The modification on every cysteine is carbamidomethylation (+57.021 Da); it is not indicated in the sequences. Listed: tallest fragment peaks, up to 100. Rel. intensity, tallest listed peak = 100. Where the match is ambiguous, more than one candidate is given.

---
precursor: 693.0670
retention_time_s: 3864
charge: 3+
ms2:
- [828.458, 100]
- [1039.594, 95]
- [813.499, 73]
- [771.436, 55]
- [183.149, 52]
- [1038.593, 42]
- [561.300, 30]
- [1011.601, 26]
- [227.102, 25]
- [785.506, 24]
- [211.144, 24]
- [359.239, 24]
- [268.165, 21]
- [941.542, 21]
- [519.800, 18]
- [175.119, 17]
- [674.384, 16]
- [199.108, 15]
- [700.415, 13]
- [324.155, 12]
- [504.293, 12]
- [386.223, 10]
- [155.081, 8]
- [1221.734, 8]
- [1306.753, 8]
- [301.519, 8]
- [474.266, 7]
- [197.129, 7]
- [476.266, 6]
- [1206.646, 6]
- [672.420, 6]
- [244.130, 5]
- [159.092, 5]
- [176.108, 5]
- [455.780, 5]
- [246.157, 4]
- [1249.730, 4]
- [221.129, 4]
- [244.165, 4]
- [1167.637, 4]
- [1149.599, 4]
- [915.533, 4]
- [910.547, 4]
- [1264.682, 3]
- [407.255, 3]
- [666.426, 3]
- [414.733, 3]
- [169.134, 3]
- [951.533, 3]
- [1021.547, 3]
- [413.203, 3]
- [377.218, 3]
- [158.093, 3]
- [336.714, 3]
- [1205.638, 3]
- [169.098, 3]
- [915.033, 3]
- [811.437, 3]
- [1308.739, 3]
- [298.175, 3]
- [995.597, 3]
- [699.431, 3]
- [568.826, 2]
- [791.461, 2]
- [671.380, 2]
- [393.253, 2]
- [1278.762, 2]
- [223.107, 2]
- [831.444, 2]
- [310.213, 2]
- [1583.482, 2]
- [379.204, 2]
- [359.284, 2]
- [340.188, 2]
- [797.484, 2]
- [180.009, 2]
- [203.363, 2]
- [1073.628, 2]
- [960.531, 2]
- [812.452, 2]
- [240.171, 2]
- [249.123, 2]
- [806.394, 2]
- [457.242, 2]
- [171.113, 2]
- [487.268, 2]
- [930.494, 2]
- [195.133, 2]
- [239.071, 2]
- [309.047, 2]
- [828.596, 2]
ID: FTVRPVLPEPLGPLSDLAR, probability 0.99
Molecular formula: C96H157N25O26
Calculated mass: 2076.1732 Da
Backbone bonds with an ion: 15 of 18
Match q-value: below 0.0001
From protein: glycogen phosphorylase (glgP, A0ABY6IBX1)
Residues: 7-25
Species: Streptomyces peucetius
Observed mass: 2076.179 Da
Marked peaks: [(155.081, "internal GP"), (158.093, "y1-NH3"), (169.134, "internal PV-CO"), (171.113, "internal LG"), (175.119, "y1"), (183.149, "internal LP-CO"), (197.129, "internal PV"), (199.108, "internal PE-CO"), (211.144, "internal LP"), (221.129, "a2"), (227.102, "internal PE"), (246.157, "y2"), (249.123, "b2"), (268.165, "internal PLG"), (298.175, "internal PLS"), (310.213, "internal PVL"), (324.155, "internal PEP"), (340.188, "internal LPE"), (359.239, "y3"), (377.218, "y7-H2O 2+"), (386.223, "y7 2+"), (407.255, "b7 2+"), (413.203, "internal PLSD"), (414.733, "y8 2+"), (455.780, "b8 2+"), (457.242, "y4-NH3"), (474.266, "y4"), (487.268, "b4-NH3"), (504.293, "b4"), (519.800, "y10 2+"), (561.300, "y5"), (568.826, "b10 2+"), (672.420, "a6"), (674.384, "y6"), (700.415, "b6"), (771.436, "y7"), (785.506, "a7"), (811.437, "y8-NH3"), (813.499, "b7"), (828.458, "y8"), (910.547, "b8"), (915.033, "y17 2+"), (915.533, "y17 2+ isotope"), (941.542, "y9"), (1011.601, "a9"), (1038.593, "y10"), (1039.594, "b9"), (1167.637, "y11"), (1221.734, "a11"), (1249.730, "b11"), (1264.682, "y12"), (1278.762, "a12"), (1306.753, "b12")]

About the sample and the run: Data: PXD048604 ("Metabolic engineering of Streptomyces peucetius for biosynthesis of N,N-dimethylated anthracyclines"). Sample from Streptomyces peucetius subsp. caesius. The digest was prepared with trypsin. The peptide ions were fragmented by HCD; the mass spectrometer was Q Exactive HF.